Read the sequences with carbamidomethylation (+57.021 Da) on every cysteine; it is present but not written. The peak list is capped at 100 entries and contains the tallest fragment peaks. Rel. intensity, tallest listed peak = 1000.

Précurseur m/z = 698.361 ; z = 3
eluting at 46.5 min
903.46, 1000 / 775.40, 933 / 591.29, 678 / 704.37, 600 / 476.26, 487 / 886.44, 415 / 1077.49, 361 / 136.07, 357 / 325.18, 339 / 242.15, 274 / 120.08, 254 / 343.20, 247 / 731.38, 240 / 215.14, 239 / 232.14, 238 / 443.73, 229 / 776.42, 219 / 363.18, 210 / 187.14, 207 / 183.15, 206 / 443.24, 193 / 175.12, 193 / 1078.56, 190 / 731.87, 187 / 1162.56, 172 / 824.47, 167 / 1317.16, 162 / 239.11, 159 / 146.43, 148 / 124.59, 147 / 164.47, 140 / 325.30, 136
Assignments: 175.12 [y1 +R], 232.14 [y2 +G], 363.18 [y3 +M], 476.26 [y4 +L], 591.29 [y5 +D], 704.37 [y6 +L], 775.40 [y7 +A], 903.46 [y8 +Q], 215.14 [b2 +IT], 343.20 [b3 +Q], 886.44 [y8-NH3], 443.24 [y8-H2O²⁺], 443.73 [y8-NH3²⁺], 325.18 [b3-H2O], 187.14 [a2], 242.15 [int. QI], 136.07 [Imm-Y]
Suggested sequence: ITQIYEGTNGIQALDLMGR, 0.99
Modifications: none | Formula: C90H149N25O30S | Neutral mass: 2092.061 Da | Residues the ladder does not order: I1-T2, I4-I11

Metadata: The peptides result from digestion with trypsin. How were the spectra acquired? On Orbitrap Exploris 480, using HCD.